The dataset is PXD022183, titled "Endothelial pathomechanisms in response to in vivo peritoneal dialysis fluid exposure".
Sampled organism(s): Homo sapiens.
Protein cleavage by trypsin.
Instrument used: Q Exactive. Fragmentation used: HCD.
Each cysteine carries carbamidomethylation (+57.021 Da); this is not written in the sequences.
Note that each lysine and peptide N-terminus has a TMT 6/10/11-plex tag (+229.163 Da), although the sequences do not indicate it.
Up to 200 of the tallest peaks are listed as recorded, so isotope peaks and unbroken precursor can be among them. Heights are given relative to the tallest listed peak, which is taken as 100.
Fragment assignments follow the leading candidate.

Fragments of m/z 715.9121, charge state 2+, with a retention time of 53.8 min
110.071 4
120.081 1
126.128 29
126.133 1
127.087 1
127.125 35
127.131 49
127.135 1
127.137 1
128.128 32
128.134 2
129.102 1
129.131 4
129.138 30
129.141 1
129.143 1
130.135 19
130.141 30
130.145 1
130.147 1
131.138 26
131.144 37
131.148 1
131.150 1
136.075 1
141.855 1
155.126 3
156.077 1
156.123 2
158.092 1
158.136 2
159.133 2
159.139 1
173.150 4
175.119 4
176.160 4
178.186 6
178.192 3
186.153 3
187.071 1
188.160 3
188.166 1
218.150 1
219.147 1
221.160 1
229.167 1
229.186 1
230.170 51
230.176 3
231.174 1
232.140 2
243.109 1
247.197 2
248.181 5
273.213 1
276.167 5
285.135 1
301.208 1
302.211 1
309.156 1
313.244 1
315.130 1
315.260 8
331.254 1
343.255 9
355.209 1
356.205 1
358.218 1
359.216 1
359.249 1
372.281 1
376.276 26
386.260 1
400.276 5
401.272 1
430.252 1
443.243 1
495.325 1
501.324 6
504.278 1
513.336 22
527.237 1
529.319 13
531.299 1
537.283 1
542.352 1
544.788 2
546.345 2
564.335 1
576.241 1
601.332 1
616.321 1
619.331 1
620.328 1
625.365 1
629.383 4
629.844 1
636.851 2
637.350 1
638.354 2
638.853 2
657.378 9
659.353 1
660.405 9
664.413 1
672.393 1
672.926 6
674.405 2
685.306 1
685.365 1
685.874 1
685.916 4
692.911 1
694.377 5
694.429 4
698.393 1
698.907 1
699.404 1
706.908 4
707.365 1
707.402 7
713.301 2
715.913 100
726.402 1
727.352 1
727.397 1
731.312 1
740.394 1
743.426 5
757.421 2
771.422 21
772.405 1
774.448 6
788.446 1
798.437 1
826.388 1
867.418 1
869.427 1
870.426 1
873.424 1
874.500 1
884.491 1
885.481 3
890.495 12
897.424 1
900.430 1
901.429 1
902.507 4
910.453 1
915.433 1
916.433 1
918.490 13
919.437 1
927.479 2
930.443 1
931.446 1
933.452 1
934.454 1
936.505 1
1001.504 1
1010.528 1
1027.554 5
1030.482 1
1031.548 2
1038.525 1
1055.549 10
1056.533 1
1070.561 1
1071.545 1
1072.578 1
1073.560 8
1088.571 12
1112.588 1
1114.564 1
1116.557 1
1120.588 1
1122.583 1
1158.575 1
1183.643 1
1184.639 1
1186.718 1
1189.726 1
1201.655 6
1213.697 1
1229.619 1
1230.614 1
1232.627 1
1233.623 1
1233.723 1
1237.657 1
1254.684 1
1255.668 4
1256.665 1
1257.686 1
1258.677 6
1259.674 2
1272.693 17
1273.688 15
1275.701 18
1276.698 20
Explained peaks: [(376.28, "y1 +K"), (513.34, "y2 +H"), (660.41, "y3 +F"), (774.45, "y4 +N"), (902.51, "y5 +Q"), (1031.55, "y6 +E"), (1088.57, "y7 +G"), (544.79, "y7^2+"), (343.26, "b1 +L"), (400.28, "b2 +G"), (529.32, "b3 +E"), (657.38, "b4 +Q"), (771.42, "b5 +N"), (918.49, "b6 +F"), (1055.55, "b7 +H"), (359.25, "y1-17"), (495.33, "y2-18"), (757.42, "y4-17"), (885.48, "y5-17"), (443.24, "y5-17^2+"), (1070.56, "y7-18"), (1071.55, "y7-17"), (1038.53, "b7-17"), (315.26, "a1"), (372.28, "a2"), (501.32, "a3"), (629.38, "a4"), (743.43, "a5"), (890.50, "a6"), (1027.55, "a7"), (706.91, "precursor-18^2+"), (707.40, "precursor-17^2+"), (715.91, "precursor^2+"), (187.07, "int(GE)"), (243.11, "int(QN)"), (285.14, "int(FH)"), (315.13, "int(GEQ)"), (527.24, "int(QNFH)"), (110.07, "H immonium"), (120.08, "F immonium"), (230.17, "cleaved tag"), (126.13, "reporter"), (126.13, "reporter"), (127.13, "reporter"), (127.13, "reporter"), (127.14, "reporter"), (127.14, "reporter"), (128.13, "reporter"), (128.13, "reporter"), (129.13, "reporter"), (129.14, "reporter"), (129.14, "reporter"), (129.14, "reporter"), (130.14, "reporter"), (130.14, "reporter"), (130.15, "reporter"), (130.15, "reporter"), (131.14, "reporter"), (131.14, "reporter"), (131.15, "reporter"), (131.15, "reporter"), (231.17, "cleaved tag M+1")]
Candidate sequences: {"LGEQNFHK": "99%"}
Mods: only the fixed ones; Chemical formula: C59[13C]8H105N15[15N]2O17; Theoretical neutral mass: 1429.8083 Da; Precursor error: +0.9 ppm; Matched intensity: 72%; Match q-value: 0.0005; Protein: Collagen alpha-2(VI) chain (COL6A2, P12110); Location: 844-851